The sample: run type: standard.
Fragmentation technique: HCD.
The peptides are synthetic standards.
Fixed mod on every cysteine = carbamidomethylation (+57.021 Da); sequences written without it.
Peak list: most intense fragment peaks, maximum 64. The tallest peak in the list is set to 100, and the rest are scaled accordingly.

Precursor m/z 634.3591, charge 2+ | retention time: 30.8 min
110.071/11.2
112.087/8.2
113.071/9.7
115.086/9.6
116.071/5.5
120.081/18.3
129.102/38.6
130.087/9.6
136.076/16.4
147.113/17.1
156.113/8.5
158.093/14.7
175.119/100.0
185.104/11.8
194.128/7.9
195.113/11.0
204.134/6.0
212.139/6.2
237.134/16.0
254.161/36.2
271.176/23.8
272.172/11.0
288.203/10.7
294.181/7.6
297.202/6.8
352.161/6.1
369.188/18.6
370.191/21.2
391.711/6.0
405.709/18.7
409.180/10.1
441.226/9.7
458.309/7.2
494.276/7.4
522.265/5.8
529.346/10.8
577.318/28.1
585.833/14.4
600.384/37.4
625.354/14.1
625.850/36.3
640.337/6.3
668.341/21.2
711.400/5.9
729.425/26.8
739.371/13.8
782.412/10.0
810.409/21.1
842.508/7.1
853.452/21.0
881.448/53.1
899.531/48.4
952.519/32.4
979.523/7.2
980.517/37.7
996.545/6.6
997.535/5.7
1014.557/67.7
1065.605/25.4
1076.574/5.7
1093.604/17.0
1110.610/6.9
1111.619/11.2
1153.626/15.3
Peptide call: PRDGLEAAAVLR
Reliability: 99%
Modifications: none | Molecular formula: C54H94N18O17 | Monoisotopic mass: 1266.7044 Da | Error: -0.6 ppm | Share of listed intensity explained: 78% | Cleavages seen: 11 of 11 | Neutral mass: 1266.704 Da
Annotated peaks:
110.071/11.2 ?
112.087/8.2 R-NH3 immonium
113.071/9.7 ?
115.086/9.6 ?
116.071/5.5 ?
120.081/18.3 ?
129.102/38.6 ?
130.087/9.6 ?
136.076/16.4 ?
147.113/17.1 ?
156.113/8.5 ?
158.093/14.7 y1-NH3
175.119/100.0 y1
185.104/11.8 ?
194.128/7.9 ?
195.113/11.0 ?
204.134/6.0 ?
212.139/6.2 ?
237.134/16.0 b2-NH3
254.161/36.2 b2
271.176/23.8 y2-NH3
272.172/11.0 ?
288.203/10.7 y2
294.181/7.6 ?
297.202/6.8 ?
352.161/6.1 b3-NH3
369.188/18.6 b3
370.191/21.2 b7²⁺
391.711/6.0 ?
405.709/18.7 b8²⁺
409.180/10.1 b4-NH3
441.226/9.7 b9²⁺
458.309/7.2 y4
494.276/7.4 ?
522.265/5.8 b5-NH3
529.346/10.8 y5
577.318/28.1 y11-NH3²⁺
585.833/14.4 y11²⁺
600.384/37.4 y6
625.354/14.1 precursor-H2O²⁺
625.850/36.3 precursor-NH3²⁺
640.337/6.3 a6
668.341/21.2 b6
711.400/5.9 ?
729.425/26.8 y7
739.371/13.8 b7
782.412/10.0 a8
810.409/21.1 b8
842.508/7.1 y8
853.452/21.0 a9
881.448/53.1 b9
899.531/48.4 y9
952.519/32.4 a10
979.523/7.2 ?
980.517/37.7 b10
996.545/6.6 y10-H2O
997.535/5.7 y10-NH3
1014.557/67.7 y10
1065.605/25.4 a11
1076.574/5.7 b11-NH3
1093.604/17.0 b11
1110.610/6.9 ?
1111.619/11.2 ?
1153.626/15.3 y11-NH3